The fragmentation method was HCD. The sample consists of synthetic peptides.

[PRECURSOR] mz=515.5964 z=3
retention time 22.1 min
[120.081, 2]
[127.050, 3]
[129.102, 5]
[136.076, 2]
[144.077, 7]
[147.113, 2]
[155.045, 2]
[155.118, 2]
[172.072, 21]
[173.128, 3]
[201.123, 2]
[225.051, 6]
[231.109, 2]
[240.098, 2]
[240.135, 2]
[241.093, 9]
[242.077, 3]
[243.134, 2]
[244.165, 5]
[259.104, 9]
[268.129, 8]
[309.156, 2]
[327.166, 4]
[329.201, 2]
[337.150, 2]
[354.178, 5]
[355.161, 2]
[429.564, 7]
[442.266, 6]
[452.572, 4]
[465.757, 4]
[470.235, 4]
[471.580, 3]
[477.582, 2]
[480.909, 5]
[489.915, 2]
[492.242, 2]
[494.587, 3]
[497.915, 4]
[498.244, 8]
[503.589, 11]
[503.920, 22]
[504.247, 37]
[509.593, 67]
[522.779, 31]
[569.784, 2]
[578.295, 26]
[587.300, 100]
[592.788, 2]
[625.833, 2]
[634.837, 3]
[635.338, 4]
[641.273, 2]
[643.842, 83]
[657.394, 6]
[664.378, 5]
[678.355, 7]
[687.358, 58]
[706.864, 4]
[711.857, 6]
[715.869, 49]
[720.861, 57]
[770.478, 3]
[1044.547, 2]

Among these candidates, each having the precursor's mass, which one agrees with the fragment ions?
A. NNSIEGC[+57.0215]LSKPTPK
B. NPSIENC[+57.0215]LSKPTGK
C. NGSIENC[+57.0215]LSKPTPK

C - NGSIENC[+57.0215]LSKPTPK.

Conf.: very strong, 99%
Fragment assignments: 147.11 is y1 | 244.17 is y2 | 442.27 is y4 | 657.39 is y6 | 329.20 is y6^2 | 770.48 is y7 | 465.76 is y8^2 | 1044.55 is y9 | 522.78 is y9^2 | 587.30 is y10^2 | 643.84 is y11^2 | 429.56 is y11^3 | 687.36 is y12^2 | 715.87 is y13^2 | 477.58 is y13^3 | 172.07 is b2 | 259.10 is b3 | 129.10 is y1-18 | 578.30 is y10-18^2 | 634.84 is y11-18^2 | 678.36 is y12-18^2 | 706.86 is y13-18^2 | 155.05 is b2-17 | 241.09 is b3-18 | 242.08 is b3-17 | 354.18 is b4-18 | 355.16 is b4-17 | 144.08 is a2 | 231.11 is a3 | 509.59 is precursor-18^3 | 173.13 is internal SI-28 | 201.12 is internal SI | 243.13 is internal IE | 635.34 is y11-18^2 iso1